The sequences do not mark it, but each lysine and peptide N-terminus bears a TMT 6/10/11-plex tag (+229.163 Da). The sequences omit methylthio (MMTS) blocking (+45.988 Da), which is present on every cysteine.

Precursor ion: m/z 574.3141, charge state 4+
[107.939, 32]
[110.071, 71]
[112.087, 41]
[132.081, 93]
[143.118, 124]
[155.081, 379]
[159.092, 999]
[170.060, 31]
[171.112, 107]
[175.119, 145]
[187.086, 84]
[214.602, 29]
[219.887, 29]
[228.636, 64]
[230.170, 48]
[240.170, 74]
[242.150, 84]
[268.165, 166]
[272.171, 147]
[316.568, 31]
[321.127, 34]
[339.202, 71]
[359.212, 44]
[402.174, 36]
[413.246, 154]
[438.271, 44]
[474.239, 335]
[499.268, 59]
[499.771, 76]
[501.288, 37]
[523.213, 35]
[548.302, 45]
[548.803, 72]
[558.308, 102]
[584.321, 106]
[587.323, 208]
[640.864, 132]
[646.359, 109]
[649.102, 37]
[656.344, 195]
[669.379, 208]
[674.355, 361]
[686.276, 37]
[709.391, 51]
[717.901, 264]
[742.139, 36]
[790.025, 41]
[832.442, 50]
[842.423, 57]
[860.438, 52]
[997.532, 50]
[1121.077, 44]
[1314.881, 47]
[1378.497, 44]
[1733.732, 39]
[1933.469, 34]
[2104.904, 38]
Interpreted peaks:
y1 +R 175.119
y2 +P 272.171
y6 2+ 413.246
y8 +GD 997.532
y8 2+ 499.268
y9 2+ +V 548.803
y10 2+ +A 584.321
y11 2+ +L 640.864
y12 2+ +G 669.379
y13 2+ +P 717.901
b1 +E 359.212
b2 +D 474.239
b3 +L 587.323
b4 +S 674.355
b5 +W 860.438
y4-NH3 548.302
y13-NH3 2+ 709.391
b4-H2O 656.344
b5-H2O 842.423
a4 646.359
a5 832.442
int GL-CO 143.118
int PG 155.081
int GL 171.112
int GLA 242.150
int PGL 268.165
int PGLA 339.202
int PGLAV 438.271
imm. H 110.071
imm. R-NH3 112.087
imm. W 159.092
intact tag 230.170
Match: EDLSWPGLAVGDLFHRPR
Match probability: 0.99
Lower-ranked matches: none
Modifications: only the fixed ones
Formula: C102[13C]4H161N28[15N]O28
Calculated monoisotopic mass: 2293.2170 Da
Backbone bonds with an ion: 13 of 17
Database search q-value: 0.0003
Protein match: Renin receptor (ATP6AP2, G1T923)
Protein positions: 57-74
Precursor neutral mass: 2293.227 Da
Residues the ladder does not order: G11-D12, L13-R16

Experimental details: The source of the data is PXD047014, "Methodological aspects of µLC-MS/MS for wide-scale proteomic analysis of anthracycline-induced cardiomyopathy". Biological source: Oryctolagus cuniculus. Sample details: strain: New Zealand White; material: left ventricular myocardium; tmt channels: daunorubicin-treated and saline control, 3 animals each. Enzyme: trypsin. Mass spectrometer Q Exactive, fragmentation HCD.